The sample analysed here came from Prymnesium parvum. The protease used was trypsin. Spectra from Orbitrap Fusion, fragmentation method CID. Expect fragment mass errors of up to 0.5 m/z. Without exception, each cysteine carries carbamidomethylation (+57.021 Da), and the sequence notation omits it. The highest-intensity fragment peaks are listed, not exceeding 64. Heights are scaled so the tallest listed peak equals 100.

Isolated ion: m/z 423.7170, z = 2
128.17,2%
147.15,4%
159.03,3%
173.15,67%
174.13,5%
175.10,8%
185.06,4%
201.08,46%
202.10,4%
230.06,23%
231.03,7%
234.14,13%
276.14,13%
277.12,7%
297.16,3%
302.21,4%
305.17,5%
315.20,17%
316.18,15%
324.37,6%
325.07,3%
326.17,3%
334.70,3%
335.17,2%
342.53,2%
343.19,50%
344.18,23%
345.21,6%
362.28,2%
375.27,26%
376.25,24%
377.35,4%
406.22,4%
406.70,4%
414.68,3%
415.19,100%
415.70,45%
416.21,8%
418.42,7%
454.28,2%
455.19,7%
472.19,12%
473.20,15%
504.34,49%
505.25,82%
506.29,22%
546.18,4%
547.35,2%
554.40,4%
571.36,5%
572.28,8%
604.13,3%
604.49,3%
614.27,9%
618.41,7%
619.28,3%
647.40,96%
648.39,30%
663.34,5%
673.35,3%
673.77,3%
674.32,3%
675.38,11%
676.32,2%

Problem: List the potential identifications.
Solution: DGGLEVTR
Certainty: 99%
Also possible: -

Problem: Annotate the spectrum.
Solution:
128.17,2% [?]
147.15,4% [?]
159.03,3% [?]
173.15,67% [b2]
174.13,5% [?]
175.10,8% [y1]
185.06,4% [?]
201.08,46% [?]
202.10,4% [?]
230.06,23% [b3]
231.03,7% [?]
234.14,13% [?]
276.14,13% [y2]
277.12,7% [?]
297.16,3% [?]
302.21,4% [?]
305.17,5% [?]
315.20,17% [a4]
316.18,15% [?]
324.37,6% [?]
325.07,3% [b4-H2O]
326.17,3% [?]
334.70,3% [?]
335.17,2% [?]
342.53,2% [?]
343.19,50% [b4]
344.18,23% [?]
345.21,6% [?]
362.28,2% [?]
375.27,26% [y3]
376.25,24% [?]
377.35,4% [?]
406.22,4% [?]
406.70,4% [?]
414.68,3% [?]
415.19,100% [precursor-H2O 2+]
415.70,45% [precursor-NH3 2+]
416.21,8% [?]
418.42,7% [?]
454.28,2% [b5-H2O]
455.19,7% [?]
472.19,12% [b5]
473.20,15% [?]
504.34,49% [y4]
505.25,82% [?]
506.29,22% [?]
546.18,4% [?]
547.35,2% [?]
554.40,4% [?]
571.36,5% [b6]
572.28,8% [?]
604.13,3% [?]
604.49,3% [?]
614.27,9% [?]
618.41,7% [?]
619.28,3% [?]
647.40,96% [?]
648.39,30% [?]
663.34,5% [?]
673.35,3% [?]
673.77,3% [?]
674.32,3% [?]
675.38,11% [?]
676.32,2% [?]

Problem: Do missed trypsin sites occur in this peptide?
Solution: Missed cleavages: none.

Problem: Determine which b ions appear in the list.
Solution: b2, b3, b4, b5 and b6.